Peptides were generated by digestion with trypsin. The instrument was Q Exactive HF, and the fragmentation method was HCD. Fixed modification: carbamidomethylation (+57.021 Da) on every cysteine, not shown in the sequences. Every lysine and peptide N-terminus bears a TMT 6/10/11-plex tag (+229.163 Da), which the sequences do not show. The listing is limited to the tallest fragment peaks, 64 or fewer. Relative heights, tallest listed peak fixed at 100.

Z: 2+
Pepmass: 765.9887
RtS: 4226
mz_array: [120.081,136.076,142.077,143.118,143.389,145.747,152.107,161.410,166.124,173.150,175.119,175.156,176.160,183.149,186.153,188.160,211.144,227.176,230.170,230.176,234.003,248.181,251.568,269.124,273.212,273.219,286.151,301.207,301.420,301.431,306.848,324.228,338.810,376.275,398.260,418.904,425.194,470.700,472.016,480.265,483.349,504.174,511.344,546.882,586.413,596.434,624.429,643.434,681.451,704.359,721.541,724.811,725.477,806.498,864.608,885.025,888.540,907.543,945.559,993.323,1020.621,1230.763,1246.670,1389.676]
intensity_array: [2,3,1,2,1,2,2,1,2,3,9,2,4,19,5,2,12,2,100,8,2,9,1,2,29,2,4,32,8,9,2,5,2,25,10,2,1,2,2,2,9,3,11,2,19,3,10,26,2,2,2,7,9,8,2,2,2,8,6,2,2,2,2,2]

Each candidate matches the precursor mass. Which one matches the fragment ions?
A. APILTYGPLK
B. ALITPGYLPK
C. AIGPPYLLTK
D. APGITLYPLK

Choice A, APILTYGPLK. For the b and y ions, the match counts are 14 for A, 7 for B, 3 for C and 6 for D.

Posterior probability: 99%
What each peak is: 230.170 = cleaved tag, 301.207 = b1, 273.212 = a1, 643.434 = y4, 376.275 = y1, 586.413 = y3, 183.149 = internal-PI-CO, 211.144 = internal-PI, 511.344 = b3, 624.429 = b4, 398.260 = b2, 483.349 = a3, 725.477 = b5, 806.498 = y5, 907.543 = y6, 945.559 = b7, 324.228 = internal-PIL, 596.434 = a4, 136.076 = immonium Y, 1230.763 = y9, 888.540 = b6, 1020.621 = y7, 227.176 = internal-IL